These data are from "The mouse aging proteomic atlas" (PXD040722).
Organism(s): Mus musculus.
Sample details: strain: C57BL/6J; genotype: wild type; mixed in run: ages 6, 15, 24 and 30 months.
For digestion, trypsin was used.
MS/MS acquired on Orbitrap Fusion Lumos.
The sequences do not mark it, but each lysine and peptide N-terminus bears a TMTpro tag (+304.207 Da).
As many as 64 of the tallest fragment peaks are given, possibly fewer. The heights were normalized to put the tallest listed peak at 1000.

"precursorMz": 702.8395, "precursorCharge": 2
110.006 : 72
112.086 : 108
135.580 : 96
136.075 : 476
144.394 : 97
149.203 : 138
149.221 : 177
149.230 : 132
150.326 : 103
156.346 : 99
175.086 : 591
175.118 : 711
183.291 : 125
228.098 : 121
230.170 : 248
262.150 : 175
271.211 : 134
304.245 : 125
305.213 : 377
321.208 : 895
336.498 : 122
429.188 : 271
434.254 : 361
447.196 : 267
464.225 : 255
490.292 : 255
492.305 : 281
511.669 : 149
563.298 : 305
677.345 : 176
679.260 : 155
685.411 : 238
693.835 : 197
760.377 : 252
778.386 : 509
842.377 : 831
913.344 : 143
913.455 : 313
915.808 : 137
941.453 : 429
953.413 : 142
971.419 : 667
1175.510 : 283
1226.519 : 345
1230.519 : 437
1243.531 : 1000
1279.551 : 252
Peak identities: y1 at 175.118 | y2 at 262.150 | y3 at 464.225 | y7 at 842.377 | y8 at 971.419 | b1 at 434.254 | b2 at 563.298 | b4 at 677.345 | b5 at 778.386 | b6 at 941.453 | y3-NH3 at 447.196 | y8-H2O at 953.413 | b5-H2O at 760.377 | a6 at 913.455 | p-H2O(2+) at 693.835 | imm R-NH3 at 112.086 | imm Y at 136.075 | intact tag at 305.213
Ranking:
1. EEGGTYW(ox)SR	fairly high
Monoisotopic mass: 1403.6642 Da
Matched intensity: 48%
Bond coverage: 7 of 8
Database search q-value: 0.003
Order not fixed by the main ion series: none